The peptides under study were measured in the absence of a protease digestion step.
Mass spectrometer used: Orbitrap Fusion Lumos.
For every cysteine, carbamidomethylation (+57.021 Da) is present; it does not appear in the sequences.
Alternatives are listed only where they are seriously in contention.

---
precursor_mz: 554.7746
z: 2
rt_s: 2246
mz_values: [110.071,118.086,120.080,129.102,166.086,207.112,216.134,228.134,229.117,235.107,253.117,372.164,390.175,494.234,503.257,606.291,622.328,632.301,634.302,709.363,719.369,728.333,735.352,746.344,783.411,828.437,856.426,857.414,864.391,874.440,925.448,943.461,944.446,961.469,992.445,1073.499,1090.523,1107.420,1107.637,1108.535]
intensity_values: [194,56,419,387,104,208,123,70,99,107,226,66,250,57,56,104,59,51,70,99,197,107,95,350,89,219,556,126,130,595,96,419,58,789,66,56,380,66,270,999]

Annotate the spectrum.
y1 +F	166.086
y2 +S	253.117
y3 +H	390.175
y4 +I	503.257
y5 +E	632.301
y6 +N	746.344
y7 +K	874.440
y8 +S	961.469
b2 +FS	235.107
b5 +KNE	606.291
b6 +I	719.369
b7 +H	856.426
b8 +S	943.461
y3-H2O	372.164
y6-H2O	728.333
y7-NH3	857.414
y8-NH3	944.446
b8-H2O	925.448
a2	207.112
a7	828.437
precursor	1108.535
internal SK	216.134
internal NEIH	494.234
H immonium	110.071
F immonium	120.080

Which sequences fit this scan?
FSKNEIHSF, 99%

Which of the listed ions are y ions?
y1, y2, y3, y4, y5, y6, y7 and y8.